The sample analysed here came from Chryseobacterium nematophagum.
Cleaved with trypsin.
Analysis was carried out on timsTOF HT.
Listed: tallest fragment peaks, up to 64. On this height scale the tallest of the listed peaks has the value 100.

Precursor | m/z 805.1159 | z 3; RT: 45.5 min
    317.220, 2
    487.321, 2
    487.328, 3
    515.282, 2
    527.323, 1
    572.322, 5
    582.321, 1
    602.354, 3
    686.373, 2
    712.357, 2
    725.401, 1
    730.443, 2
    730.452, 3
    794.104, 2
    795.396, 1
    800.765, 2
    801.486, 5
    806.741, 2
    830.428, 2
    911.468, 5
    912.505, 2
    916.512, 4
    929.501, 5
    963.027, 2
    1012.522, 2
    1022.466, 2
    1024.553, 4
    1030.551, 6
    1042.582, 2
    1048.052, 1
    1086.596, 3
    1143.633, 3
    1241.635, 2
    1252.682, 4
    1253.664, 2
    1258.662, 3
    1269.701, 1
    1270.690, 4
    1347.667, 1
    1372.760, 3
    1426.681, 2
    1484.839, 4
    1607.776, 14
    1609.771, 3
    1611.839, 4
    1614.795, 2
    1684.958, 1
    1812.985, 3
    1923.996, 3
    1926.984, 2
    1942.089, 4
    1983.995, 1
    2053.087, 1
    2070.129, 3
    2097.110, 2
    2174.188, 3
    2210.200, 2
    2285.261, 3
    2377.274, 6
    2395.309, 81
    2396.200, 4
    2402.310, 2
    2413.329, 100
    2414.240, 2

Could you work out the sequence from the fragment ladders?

Precursor neutral mass is 2412.326 Da (m/z 805.1159, charge state 3+).

We read the y series from the C-terminus, starting from water plus a proton (19.018):
y 317.220: +298.202 = a stretch that the mass alone does not identify
y 487.321: +170.101 = a gap (could be A + V, or G + L/I, in either order)
y 602.354: +115.033 = D
y 730.443: +128.089 = K
y 801.486: +71.043 = A
y 916.512: +115.026 = D
y 1030.551: +114.039 = N
y 1143.633: +113.082 = L/I
y 1258.662: +115.029 = D
y 1484.839: +226.177 = perhaps L/I + L/I
y 1684.958: +200.119 = a gap (could be L/I + S, or T + V, in either order)
y 1942.089: +257.131 = a gap (could be A + W, or E + K, or R + T, in either order)
y 2285.261: +343.172 = a stretch that the mass alone does not identify
Intact peptide (MH+) less the final y ion: 128.07 = Q

b-ion series, N-terminus onward, starting at 1.007 (a proton):
b 830.428: +829.421 = a stretch that the mass alone does not identify
b 929.501: +99.073 = V
b 1042.582: +113.081 = L/I
b 1270.690: +228.108 = a gap (could be D + L/I, or E + V, or M + P, in either order)
b 1926.984: +656.294 = a stretch that the mass alone does not identify
b 1983.995: +57.011 = G

From b 830.428, y 1684.958 and the neutral mass: 101.05 = T
From b 1042.582, y 1258.662 and the neutral mass: 113.10 = L/I
From b 1983.995, y 317.220 and the neutral mass: 113.13 = L/I

These steps get as far as Q[343.172 Da][257.131 Da]TVLLDLNDAKDGL[298.202 Da], leaving the gaps open. Read L as L or I.

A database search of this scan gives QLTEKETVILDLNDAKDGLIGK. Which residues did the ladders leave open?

343.172 = LTE (calculated 343.174)
257.131 = KE (calculated 257.138)
298.202 = IGK (calculated 298.200)
Whole peptide: calculated 2412.311 Da, measured 2412.326.

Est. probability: 0.99
Peak identities: 317.22 y3; 487.32 y5; 572.32 y11++; 582.32 b5-H2O; 602.35 y6; 686.37 y13++; 712.36 b6-NH3; 730.44 y7; 801.49 y8; 830.43 b7; 911.47 b8-H2O; 916.51 y9; 929.50 b8; 963.03 y18-NH3++; 1024.55 b9-H2O; 1030.55 y10; 1042.58 b9; 1086.60 y20++; 1143.63 y11; 1241.64 y12-NH3; 1252.68 b11-H2O; 1253.66 b11-NH3; 1258.66 y12; 1270.69 b11; 1484.84 y14; 1684.96 y16; 1926.98 b17; 1942.09 y18; 1984.00 b18; 2053.09 y19-H2O; 2097.11 b19; 2210.20 b20; 2285.26 y21; 2413.33 prec